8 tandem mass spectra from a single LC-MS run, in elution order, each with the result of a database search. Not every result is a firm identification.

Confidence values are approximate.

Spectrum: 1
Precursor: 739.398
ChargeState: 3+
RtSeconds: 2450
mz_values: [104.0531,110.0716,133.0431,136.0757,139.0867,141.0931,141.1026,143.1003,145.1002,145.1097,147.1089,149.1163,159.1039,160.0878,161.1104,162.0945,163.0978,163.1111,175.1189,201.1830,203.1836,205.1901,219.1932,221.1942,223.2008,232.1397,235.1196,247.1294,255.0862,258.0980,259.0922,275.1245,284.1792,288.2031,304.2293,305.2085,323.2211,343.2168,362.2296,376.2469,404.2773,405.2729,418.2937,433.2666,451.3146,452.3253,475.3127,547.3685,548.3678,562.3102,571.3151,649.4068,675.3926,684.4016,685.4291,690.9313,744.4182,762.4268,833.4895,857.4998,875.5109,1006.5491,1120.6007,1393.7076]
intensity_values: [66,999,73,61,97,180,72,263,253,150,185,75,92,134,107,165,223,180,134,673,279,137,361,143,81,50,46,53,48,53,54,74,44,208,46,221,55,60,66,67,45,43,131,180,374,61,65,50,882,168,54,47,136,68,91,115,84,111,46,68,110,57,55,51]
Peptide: [iTRAQ8plex]-QEISIMNC[Carbamidomethyl]LHHPK[iTRAQ8plex] isolated at M+1 (98%)
Theoretical neutral mass: 2214.1863 Da
Explained intensity: 41%
Bonds covered: 11 of 12
Precursor neutral mass: 2215.172 Da (M+1 peak)
Explained peaks:
104.0531 → M immonium
110.0716 → H immonium
133.0431 → C(cam) immonium
305.2085 → tag ion
343.2168 → y3++
405.2729 → a1
433.2666 → b1
451.3146 → y1
548.3678 → y2
562.3102 → b2
675.3926 → b3
685.4291 → y3
744.4182 → b4-H2O
762.4268 → b4
857.4998 → b5-H2O
875.5109 → b5
1006.5491 → b6
1120.6007 → b7
1393.7076 → b9

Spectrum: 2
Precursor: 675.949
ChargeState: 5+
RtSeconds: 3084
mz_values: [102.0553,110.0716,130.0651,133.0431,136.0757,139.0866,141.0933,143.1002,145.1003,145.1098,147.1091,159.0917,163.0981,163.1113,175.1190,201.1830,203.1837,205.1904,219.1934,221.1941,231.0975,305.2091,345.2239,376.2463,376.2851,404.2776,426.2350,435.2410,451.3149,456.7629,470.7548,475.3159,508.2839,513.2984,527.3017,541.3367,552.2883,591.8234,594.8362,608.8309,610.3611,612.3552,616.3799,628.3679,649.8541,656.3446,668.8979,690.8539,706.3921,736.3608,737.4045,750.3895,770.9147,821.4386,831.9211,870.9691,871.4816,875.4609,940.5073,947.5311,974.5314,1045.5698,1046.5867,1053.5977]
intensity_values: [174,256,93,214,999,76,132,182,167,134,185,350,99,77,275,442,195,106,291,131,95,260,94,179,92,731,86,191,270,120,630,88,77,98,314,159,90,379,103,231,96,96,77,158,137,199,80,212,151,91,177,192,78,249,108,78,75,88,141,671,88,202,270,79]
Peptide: [iTRAQ8plex]-VHSPSGALEEC[Carbamidomethyl]YVTEIDQDK[iTRAQ8plex]YAVR isolated at M+1 (99%)
Theoretical neutral mass: 3373.7074 Da
Explained intensity: 51%
Bonds covered: 17 of 23
Precursor neutral mass: 3374.709 Da (M+1 peak)
Explained peaks:
102.0553 → E immonium
110.0716 → H immonium
133.0431 → C(cam) immonium
136.0757 → Y immonium
175.1190 → y1
231.0975 → int TE
305.2091 → tag ion
345.2239 → y3
376.2851 → a1
404.2776 → b1
426.2350 → b6-H2O++
435.2410 → b6++
470.7548 → b7++
508.2839 → y4
527.3017 → b8++
541.3367 → b2
591.8234 → b9++
610.3611 → b3-H2O
628.3679 → b3
649.8541 → y8++
656.3446 → b10++
706.3921 → y9++
736.3608 → b11++
770.9147 → y10++
821.4386 → y11++
870.9691 → y12++
940.5073 → b7
1053.5977 → b8

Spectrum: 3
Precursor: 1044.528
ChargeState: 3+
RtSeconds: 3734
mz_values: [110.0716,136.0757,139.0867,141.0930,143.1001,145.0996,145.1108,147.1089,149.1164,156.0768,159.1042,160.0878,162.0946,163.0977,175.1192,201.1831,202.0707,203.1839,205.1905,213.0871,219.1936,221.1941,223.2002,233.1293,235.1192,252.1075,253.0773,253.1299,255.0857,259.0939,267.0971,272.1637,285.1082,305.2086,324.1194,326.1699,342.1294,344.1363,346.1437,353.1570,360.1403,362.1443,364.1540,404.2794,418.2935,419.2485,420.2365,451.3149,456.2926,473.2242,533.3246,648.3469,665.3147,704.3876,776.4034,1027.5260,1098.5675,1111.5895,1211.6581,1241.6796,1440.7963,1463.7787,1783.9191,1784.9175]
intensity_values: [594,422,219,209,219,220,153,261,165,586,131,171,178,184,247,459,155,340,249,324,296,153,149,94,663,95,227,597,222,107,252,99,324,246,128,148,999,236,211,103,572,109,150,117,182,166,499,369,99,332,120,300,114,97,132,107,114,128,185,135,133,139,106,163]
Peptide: [iTRAQ8plex]-N[Deamidated]IGDINQDGYPDIAVGAPYDDLGK[iTRAQ8plex] isolated at M+2 (30%); else [iTRAQ8plex]-VHSYYK[iTRAQ8plex]GSDHLESQDPRYANR isolated at M+1 (10%); else [iTRAQ8plex]-NIGDIN[Deamidated]QDGYPDIAVGAPYDDLGK[iTRAQ8plex] isolated at M+2 (5%); else something else (55%)
Precursor neutral mass: 3130.562 Da (M+2 peak)
Explained peaks (first sequence):
136.0757 → Y immonium
420.2365 → b1
451.3149 → y1
533.3246 → b2
1111.5895 → y7

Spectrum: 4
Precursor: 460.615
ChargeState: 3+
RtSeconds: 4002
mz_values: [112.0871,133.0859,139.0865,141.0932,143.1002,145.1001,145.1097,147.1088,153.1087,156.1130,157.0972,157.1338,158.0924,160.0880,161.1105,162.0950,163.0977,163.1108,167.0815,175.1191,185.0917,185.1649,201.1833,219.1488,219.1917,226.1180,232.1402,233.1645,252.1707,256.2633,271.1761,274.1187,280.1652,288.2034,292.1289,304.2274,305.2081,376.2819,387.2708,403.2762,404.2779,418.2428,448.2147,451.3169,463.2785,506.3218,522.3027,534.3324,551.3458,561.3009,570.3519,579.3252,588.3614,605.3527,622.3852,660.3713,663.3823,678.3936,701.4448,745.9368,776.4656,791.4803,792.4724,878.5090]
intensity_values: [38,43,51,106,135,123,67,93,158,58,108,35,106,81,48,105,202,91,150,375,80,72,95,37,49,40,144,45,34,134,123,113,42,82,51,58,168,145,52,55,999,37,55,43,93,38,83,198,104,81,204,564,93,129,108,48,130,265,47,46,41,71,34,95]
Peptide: [iTRAQ8plex]-VPSLVGSFIR isolated at M+1 (99%)
Theoretical neutral mass: 1377.8287 Da
Explained intensity: 52%
Bonds covered: 8 of 9
Precursor neutral mass: 1378.823 Da (M+1 peak)
Explained peaks:
112.0871 → R-NH3 immonium
157.0972 → int VG
158.0924 → y1-NH3
167.0815 → int PS-H2O
175.1191 → y1
185.0917 → int PS
271.1761 → y2-NH3
274.1187 → int GSF-H2O
288.2034 → y2
292.1289 → int GSF
376.2819 → a1
404.2779 → b1
418.2428 → y3-NH3
522.3027 → y4
570.3519 → b3-H2O
579.3252 → y5
588.3614 → b3
678.3936 → y6
701.4448 → b4
791.4803 → y7
878.5090 → y8

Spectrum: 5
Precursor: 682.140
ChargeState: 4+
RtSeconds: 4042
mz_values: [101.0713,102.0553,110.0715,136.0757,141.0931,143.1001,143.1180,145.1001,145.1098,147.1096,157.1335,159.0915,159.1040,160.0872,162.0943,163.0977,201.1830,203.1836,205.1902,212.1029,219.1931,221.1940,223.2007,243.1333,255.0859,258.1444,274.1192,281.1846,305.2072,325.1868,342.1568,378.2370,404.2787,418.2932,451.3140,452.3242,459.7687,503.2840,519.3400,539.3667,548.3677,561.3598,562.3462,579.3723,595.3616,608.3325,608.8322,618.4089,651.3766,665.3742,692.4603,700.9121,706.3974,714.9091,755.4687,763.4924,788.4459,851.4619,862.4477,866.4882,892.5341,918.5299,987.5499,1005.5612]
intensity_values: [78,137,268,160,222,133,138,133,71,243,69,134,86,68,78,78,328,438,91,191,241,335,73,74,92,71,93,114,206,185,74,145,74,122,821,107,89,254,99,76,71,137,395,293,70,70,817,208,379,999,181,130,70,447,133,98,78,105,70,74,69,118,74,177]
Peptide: [iTRAQ8plex]-TIVHYSPNLVFSGIEAIQK[iTRAQ8plex] isolated at M+1 (98%)
Theoretical neutral mass: 2723.5472 Da
Explained intensity: 59%
Bonds covered: 14 of 18
Precursor neutral mass: 2724.531 Da (M+1 peak)
Explained peaks:
101.0713 → Q immonium
102.0553 → E immonium
110.0715 → H immonium
136.0757 → Y immonium
212.1029 → int PN
243.1333 → int IE
258.1444 → int SGI
325.1868 → int PNL
378.2370 → b4++
451.3140 → y1
459.7687 → b5++
503.2840 → b6++
519.3400 → b2
561.3598 → y2-H2O
562.3462 → y2-NH3
579.3723 → y2
608.8322 → b8++
618.4089 → b3
665.3742 → b9++
692.4603 → y3
706.3974 → b10-NH3++
714.9091 → b10++
755.4687 → b4
763.4924 → y4
788.4459 → b11++
851.4619 → b13-H2O++
892.5341 → y5
918.5299 → b5
987.5499 → b6-H2O
1005.5612 → b6

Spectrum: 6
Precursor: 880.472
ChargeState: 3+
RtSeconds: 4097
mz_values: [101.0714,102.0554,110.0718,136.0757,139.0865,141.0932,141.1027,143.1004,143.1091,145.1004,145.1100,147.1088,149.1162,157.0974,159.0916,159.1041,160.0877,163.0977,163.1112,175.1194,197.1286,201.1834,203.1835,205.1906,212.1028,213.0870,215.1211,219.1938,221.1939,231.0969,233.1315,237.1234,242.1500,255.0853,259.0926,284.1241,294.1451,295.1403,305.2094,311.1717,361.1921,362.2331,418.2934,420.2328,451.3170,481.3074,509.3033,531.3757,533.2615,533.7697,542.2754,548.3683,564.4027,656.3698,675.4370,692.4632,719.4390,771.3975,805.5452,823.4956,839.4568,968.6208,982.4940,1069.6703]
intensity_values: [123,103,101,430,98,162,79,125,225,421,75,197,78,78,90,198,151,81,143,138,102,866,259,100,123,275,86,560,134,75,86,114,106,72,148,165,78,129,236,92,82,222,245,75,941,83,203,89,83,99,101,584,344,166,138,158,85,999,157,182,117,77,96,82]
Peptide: [iTRAQ8plex]-GFFDPNTEENLTYLQLK[iTRAQ8plex] isolated at M+2 (95%)
Theoretical neutral mass: 2636.3947 Da
Explained intensity: 35%
Bonds covered: 11 of 16
Precursor neutral mass: 2638.394 Da (M+2 peak)
Explained peaks:
101.0714 → Q immonium
102.0554 → E immonium
136.0757 → Y immonium
362.2331 → b1
451.3170 → y1
481.3074 → a2
509.3033 → b2
564.4027 → y2
656.3698 → b3
675.4370 → y3-NH3
692.4632 → y3
771.3975 → b4
805.5452 → y4
968.6208 → y5
982.4940 → b6
1069.6703 → y6

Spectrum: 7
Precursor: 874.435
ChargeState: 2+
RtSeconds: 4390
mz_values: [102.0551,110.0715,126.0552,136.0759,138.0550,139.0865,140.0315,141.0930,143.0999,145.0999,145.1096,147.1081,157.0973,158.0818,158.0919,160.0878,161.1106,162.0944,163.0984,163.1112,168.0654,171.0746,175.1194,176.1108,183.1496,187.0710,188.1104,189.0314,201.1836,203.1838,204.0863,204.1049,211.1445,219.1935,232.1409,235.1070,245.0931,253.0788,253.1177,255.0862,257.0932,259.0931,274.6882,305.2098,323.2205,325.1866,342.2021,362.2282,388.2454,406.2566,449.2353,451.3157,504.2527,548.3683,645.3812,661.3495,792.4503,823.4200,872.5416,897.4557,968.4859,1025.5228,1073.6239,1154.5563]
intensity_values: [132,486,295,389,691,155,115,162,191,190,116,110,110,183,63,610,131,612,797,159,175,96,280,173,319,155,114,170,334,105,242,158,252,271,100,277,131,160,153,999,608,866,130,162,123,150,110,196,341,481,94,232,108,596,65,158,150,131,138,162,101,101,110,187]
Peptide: [iTRAQ8plex]-TPSSYGAGELLDFS (80%); else something else (20%)
Precursor neutral mass: 1746.855 Da
Explained peaks:
102.0551 → E immonium
136.0759 → Y immonium
235.1070 → y2-H2O
253.1177 → y2
305.2098 → tag ion
406.2566 → b1
897.4557 → b6
968.4859 → b7
1025.5228 → b8
1154.5563 → b9

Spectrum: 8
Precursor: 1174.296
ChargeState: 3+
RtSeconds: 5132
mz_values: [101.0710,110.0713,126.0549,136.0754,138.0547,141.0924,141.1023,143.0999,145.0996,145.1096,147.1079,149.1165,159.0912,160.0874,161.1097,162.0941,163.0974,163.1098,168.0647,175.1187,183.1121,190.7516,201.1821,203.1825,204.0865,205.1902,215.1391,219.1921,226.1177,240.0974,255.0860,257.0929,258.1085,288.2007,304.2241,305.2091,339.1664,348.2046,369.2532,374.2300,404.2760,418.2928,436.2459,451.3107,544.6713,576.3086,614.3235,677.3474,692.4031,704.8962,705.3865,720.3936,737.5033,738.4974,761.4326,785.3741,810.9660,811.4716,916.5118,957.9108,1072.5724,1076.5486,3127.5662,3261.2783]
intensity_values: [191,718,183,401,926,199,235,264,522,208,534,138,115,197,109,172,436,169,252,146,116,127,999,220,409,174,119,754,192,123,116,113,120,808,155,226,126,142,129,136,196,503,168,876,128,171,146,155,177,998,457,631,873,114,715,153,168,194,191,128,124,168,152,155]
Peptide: [iTRAQ8plex]-K[iTRAQ8plex]PSETQELVQQVLSLATQDSDNPDLR isolated at M+1 (85%); else something else (15%)
Theoretical neutral mass: 3518.8678 Da
Explained intensity: 24%
Bonds covered: 7 of 25
Precursor neutral mass: 3519.866 Da (M+1 peak)
Explained peaks:
101.0710 → Q immonium
175.1187 → y1
288.2007 → y2
305.2091 → tag ion
369.2532 → b1++
614.3235 → y5
704.8962 → b7++
737.5033 → b1
761.4326 → b8++
810.9660 → b9++
811.4716 → b9++ iso1

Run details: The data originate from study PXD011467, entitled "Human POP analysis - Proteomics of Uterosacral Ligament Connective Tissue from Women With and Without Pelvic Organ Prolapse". Sample from Homo sapiens. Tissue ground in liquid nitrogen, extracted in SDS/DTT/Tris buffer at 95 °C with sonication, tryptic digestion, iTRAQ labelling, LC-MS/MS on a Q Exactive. Conditions of this sample: material: uterosacral ligament connective tissue. The proteins were cleaved with trypsin. Source instrument: Q Exactive.